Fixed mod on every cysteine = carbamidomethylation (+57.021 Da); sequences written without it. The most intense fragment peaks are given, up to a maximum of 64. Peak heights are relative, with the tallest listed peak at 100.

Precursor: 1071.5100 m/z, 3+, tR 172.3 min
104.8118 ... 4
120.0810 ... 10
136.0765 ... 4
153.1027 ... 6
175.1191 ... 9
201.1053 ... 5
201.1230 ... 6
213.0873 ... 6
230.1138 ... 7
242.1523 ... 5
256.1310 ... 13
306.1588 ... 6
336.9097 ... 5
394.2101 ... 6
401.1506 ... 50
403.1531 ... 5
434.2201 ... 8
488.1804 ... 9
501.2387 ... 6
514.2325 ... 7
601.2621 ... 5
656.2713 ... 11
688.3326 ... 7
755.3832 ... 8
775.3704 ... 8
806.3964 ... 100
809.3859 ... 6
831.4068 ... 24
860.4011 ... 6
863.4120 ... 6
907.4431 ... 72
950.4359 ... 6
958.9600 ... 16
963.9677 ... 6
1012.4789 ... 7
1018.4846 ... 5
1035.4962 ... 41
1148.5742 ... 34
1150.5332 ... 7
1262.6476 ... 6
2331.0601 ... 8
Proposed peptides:
#1 VASSSSGNNFLSGSPASPMGDILQTPQFQMR as its M+1 isotope (moderate)
Neutral mass: 3211.508 Da (M+1 peak)
Assignments: 120.0810 = immonium F, 153.1027 = b2-H2O, 175.1191 = y1, 201.1230 = int LS, 230.1138 = int QT, 256.1310 = int SPA, 306.1588 = y2, 401.1506 = int PMGD, 434.2201 = y3, 501.2387 = b6-H2O, 514.2325 = int PMGDI, 806.3964 = y6, 831.4068 = y14^2, 907.4431 = y7, 958.9600 = y17^2, 1018.4846 = y8-NH3, 1035.4962 = y8, 1148.5742 = y9

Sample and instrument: The origin of the sample is Homo sapiens. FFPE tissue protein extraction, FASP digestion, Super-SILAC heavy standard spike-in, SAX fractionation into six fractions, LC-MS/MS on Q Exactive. Recorded for this sample: material: prostate tissue, formalin-fixed paraffin-embedded; method: Super-SILAC spike-in standard, SAX fractionation, Q Exactive; extract: whole cell protein extract, FASP digest. Peptides were produced with trypsin as the protease. Fragmentation | HCD.